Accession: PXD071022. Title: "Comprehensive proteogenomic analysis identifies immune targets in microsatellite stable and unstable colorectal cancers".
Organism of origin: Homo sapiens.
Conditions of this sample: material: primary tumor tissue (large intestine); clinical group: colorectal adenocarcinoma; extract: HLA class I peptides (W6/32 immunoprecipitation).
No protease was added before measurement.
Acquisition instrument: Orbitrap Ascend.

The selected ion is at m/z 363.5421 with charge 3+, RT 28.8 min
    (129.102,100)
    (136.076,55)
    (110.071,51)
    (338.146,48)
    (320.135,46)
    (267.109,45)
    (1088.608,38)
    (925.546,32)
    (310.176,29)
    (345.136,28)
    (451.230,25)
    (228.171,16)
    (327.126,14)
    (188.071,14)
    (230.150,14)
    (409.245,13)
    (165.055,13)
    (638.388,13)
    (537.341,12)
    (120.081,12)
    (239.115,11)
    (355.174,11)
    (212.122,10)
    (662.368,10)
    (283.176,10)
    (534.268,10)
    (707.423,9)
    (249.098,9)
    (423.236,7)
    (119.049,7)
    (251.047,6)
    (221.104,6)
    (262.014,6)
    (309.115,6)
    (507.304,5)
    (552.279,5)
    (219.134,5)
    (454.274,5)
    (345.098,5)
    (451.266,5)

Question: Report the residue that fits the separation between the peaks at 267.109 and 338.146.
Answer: The spacing comes out at 71.037. That corresponds to alanine (A), residue mass 71.037.

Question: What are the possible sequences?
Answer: {"HEAITKVKY": "99%"}

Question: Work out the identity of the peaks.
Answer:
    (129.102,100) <?>
    (136.076,55) <imm(Y)>
    (110.071,51) <imm(H)>
    (338.146,48) <b3>
    (320.135,46) <b3-H2O>
    (267.109,45) <b2>
    (1088.608,38) <precursor>
    (925.546,32) <?>
    (310.176,29) <y2>
    (345.136,28) <?>
    (451.230,25) <b4>
    (228.171,16) <internal KV>
    (327.126,14) <?>
    (188.071,14) <?>
    (230.150,14) <internal TK>
    (409.245,13) <y3>
    (165.055,13) <?>
    (638.388,13) <y5>
    (537.341,12) <y4>
    (120.081,12) <?>
    (239.115,11) <a2>
    (355.174,11) <?>
    (212.122,10) <?>
    (662.368,10) <b6-H2O>
    (283.176,10) <?>
    (534.268,10) <b5-H2O>
    (707.423,9) <?>
    (249.098,9) <b2-H2O>
    (423.236,7) <a4>
    (119.049,7) <?>
    (251.047,6) <?>
    (221.104,6) <?>
    (262.014,6) <?>
    (309.115,6) <?>
    (507.304,5) <?>
    (552.279,5) <b5>
    (219.134,5) <?>
    (454.274,5) <b8 2+>
    (345.098,5) <?>
    (451.266,5) <?>

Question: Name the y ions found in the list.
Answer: y2, y3, y4 and y5.

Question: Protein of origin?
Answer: Histone acetyltransferase KAT8 (KAT8, Q9H7Z6), residues 170 to 178.

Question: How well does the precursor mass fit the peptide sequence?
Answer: That is an error of +1.7 ppm, since the calculated m/z is 363.5415.

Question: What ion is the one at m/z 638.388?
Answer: m/z: 638.388 | Ion: y5 | Description: the last 5 residues (TKVKY), charge 1+